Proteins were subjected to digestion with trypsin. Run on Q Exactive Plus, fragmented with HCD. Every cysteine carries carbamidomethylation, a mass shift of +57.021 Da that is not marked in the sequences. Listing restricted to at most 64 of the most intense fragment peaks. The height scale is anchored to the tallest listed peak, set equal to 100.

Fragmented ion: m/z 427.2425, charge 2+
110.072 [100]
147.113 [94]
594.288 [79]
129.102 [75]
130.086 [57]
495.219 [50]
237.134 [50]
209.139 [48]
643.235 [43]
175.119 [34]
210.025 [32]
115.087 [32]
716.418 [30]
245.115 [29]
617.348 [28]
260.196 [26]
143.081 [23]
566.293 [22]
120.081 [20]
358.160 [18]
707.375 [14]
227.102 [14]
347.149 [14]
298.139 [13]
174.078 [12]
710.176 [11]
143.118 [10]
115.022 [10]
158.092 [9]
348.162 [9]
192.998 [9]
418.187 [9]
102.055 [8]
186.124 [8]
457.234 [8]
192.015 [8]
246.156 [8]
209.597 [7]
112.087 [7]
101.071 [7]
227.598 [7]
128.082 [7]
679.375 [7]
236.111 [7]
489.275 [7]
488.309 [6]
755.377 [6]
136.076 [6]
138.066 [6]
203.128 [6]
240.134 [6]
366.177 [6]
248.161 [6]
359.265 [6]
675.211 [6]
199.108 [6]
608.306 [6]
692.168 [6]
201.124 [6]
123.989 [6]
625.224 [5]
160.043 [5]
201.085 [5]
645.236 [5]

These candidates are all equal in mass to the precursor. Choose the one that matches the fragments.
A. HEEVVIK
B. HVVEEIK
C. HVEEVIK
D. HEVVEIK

It is C, HVEEVIK.

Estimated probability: 99%
Fragment assignments: 147.113 is y1 +K, 260.196 is y2 +I, 359.265 is y3 +V, 488.309 is y4 +E, 617.348 is y5 +E, 716.418 is y6 +V, 237.134 is b2 +HV, 366.177 is b3 +E, 495.219 is b4 +E, 594.288 is b5 +V, 707.375 is b6 +I, 129.102 is y1-18, 130.086 is y1-17, 348.162 is b3-18, 209.139 is a2, 566.293 is a5, 679.375 is a6, 358.160 is VEE internal, 102.055 is E immonium, 110.072 is H immonium